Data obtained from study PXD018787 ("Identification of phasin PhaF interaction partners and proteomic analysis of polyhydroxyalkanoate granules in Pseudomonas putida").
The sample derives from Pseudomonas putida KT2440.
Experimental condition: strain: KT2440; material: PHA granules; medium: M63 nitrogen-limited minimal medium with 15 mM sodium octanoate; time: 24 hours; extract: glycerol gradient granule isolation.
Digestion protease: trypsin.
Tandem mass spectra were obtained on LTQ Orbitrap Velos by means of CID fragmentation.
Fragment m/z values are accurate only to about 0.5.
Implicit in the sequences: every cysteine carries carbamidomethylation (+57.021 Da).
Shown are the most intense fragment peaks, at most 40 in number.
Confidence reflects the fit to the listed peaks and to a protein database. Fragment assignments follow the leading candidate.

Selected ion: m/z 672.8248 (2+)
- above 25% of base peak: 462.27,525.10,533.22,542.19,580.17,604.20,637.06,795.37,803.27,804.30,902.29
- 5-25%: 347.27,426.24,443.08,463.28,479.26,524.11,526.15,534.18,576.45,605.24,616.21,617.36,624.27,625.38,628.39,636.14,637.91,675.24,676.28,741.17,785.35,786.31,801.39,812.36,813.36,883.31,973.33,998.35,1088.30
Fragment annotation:
  462.27 y4
  533.22 y5 +A
  604.20 y6 +A
  675.24 y7 +A
  803.27 y8 +Q
  902.29 y9 +V
  973.33 y10 +A
  1088.30 y11 +D
  580.17 y12++ +A
  637.06 y13++ +N
  443.08 b5
  542.19 b6 +V
  741.17 b8 +QA
  812.36 b9 +A
  883.31 b10 +A
  998.35 b11 +D
  786.31 y8-NH3
  524.11 b6-H2O
  525.10 b6-NH3
  463.28 y4 isotope
  526.15 b6-NH3 isotope
  534.18 y5 isotope
  605.24 y6 isotope
First choice: ANADAVQAAADTAR
How sure: secure
Modified residues: none; Monoisotopic mass: 1343.6430 Da; Mass error: -5.9 ppm; Bonds covered: 11 of 13; Protein: Efflux transporter (PP_0179, Q88RF1); Protein positions: 157-170; Protein's organism: Pseudomonas putida; Residues the ladder does not order: T12-R14